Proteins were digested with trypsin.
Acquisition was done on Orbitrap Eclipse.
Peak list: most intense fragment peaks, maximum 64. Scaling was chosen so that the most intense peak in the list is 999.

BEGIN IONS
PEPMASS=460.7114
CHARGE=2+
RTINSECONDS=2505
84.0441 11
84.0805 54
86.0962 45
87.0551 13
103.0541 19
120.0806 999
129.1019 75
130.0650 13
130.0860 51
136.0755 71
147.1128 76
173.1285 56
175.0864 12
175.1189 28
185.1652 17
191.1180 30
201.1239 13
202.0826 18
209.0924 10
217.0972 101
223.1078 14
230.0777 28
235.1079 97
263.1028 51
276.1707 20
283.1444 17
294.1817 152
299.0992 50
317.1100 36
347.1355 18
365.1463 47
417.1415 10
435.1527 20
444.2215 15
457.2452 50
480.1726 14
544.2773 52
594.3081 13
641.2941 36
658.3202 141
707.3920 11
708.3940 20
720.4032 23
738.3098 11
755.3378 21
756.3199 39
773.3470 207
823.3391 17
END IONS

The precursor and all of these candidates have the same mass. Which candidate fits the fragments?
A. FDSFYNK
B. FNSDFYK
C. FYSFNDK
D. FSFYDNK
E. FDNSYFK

Candidate E: FDNSYFK.

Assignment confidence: 99%
Assigned peaks:
84.08: immonium K-NH3
87.06: immonium N
120.08: immonium F
129.10: y1-H2O
130.09: y1-NH3
136.08: immonium Y
147.11: y1
202.08: internal-NS
230.08: internal-DN
235.11: a2
263.10: b2
276.17: y2-H2O
294.18: y2
299.10: internal-DNS-H2O
317.11: internal-DNS
347.14: internal-NSY-H2O
365.15: internal-NSY
457.25: y3
480.17: internal-DNSY
544.28: y4
641.29: y5-NH3
658.32: y5
755.34: y6-H2O
756.32: y6-NH3
773.35: y6